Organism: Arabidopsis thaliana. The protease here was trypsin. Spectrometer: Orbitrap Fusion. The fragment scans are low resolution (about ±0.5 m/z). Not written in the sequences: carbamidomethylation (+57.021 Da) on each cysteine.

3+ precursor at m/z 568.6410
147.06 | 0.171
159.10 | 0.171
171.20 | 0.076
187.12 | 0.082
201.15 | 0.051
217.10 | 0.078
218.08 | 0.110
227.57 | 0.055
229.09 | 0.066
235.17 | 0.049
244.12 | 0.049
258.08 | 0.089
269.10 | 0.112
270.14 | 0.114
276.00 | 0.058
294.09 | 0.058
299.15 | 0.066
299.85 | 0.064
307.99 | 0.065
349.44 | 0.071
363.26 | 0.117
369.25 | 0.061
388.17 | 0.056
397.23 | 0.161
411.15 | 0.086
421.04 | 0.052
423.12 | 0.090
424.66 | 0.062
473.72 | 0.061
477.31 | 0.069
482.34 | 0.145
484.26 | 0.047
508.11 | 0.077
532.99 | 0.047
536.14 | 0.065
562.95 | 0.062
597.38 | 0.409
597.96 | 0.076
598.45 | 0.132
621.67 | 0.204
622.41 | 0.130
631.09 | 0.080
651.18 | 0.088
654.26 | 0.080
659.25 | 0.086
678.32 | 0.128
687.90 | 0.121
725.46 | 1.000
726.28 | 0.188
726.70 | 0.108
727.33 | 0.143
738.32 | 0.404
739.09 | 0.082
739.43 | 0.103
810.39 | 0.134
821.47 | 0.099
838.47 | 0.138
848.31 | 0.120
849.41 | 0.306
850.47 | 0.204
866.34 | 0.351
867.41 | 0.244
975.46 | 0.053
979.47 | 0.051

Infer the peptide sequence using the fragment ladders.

Precursor neutral mass is 1702.901 Da (m/z 568.6410, charge state 3+).

y ions, from the C-terminus, starting at water plus a proton (19.018):
y1 147.06: +128.04 = K/Q
y2 276.00: +128.94 = E
y3 423.12: +147.12 = F
y5 651.18: +228.06 = a gap that could be D + L/I, or E + V, or M + P, or N + N
y6 738.32: +87.14 = S
y7 866.34: +128.02 = K/Q
y8 979.47: +113.13 = L/I
Step from the final y ion to the whole peptide (MH+): 724.44 = a gap (residues unknown)

b ions, from the N-terminus, starting at a proton (1.007):
b2 270.14: +269.13 = a gap that could be L/I + R
b3 369.25: +99.11 = V
b4 482.34: +113.09 = L/I
b5 597.38: +115.04 = D
b6 725.46: +128.08 = K/Q
b7 838.47: +113.01 = L/I

So far the sequence reads <269.13>VLD(K/Q)L(K/Q)S<228.06>FE(K/Q), with masses in place of the unread parts. Read L as L or I.

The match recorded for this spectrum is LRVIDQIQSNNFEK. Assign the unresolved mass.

269.13 Da is LR, whose residues add up to 269.185.
228.06 Da is NN, whose residues add up to 228.086.
Its calculated mass is 1702.900 Da, and the precursor gives 1702.901.

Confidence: near certain, 99%
Peak assignments:
  147.06 y1
  276.00 y2
  423.12 y3
  269.10 y4++
  651.18 y5
  738.32 y6
  866.34 y7
  979.47 y8
  270.14 b2
  369.25 b3
  482.34 b4
  597.38 b5
  299.15 b5++
  725.46 b6
  363.26 b6++
  838.47 b7
  258.08 y2-H2O
  424.66 y7-H2O++
  659.25 y11-H2O++
  821.47 b7-NH3
  726.28 b6 M+1
  867.41 y7 M+1